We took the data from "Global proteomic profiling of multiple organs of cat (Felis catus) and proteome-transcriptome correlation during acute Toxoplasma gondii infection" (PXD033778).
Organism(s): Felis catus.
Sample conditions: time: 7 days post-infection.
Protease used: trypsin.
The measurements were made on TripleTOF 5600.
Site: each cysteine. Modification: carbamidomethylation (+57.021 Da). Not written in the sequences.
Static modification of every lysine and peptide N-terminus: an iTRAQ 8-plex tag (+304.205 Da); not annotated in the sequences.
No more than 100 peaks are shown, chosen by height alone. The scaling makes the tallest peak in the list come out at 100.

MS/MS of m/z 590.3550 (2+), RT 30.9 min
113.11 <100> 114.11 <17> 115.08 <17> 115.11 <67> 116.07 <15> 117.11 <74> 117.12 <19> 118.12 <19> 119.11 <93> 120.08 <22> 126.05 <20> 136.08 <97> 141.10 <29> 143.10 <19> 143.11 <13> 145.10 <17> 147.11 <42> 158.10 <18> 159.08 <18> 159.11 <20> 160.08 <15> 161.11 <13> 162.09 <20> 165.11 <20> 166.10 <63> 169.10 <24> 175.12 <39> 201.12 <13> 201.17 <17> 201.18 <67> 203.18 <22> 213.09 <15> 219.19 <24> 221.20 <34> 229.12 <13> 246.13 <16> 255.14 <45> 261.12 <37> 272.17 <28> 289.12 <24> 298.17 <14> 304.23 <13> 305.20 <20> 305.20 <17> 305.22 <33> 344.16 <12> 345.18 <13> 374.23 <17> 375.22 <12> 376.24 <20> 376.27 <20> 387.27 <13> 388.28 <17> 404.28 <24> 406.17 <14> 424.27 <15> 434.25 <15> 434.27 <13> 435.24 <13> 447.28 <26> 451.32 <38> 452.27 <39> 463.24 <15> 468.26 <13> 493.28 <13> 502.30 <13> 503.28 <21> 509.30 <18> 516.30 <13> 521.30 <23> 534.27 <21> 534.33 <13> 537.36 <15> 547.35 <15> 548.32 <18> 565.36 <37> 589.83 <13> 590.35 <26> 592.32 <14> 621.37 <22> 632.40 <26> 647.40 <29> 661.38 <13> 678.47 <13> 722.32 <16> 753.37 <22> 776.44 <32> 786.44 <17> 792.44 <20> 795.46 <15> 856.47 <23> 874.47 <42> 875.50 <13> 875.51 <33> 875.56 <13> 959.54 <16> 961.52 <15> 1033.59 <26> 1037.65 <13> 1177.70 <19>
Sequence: VEVYLPR, 0.99
Calculated mass: 1178.6966 Da
Bond coverage: 6 of 6
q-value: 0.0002
Precursor neutral mass: 1178.695 Da
Ions assigned:
113.11	reporter ion
136.08	imm Y
119.11	reporter ion
117.11	reporter ion
115.11	reporter ion
255.14	y2-NH3
175.12	y1
776.44	y6
647.40	y5
272.17	y2
632.40	b3
404.28	b1
118.12	reporter ion
117.12	reporter ion
158.10	y1-NH3
548.32	y4
114.11	reporter ion
795.46	b4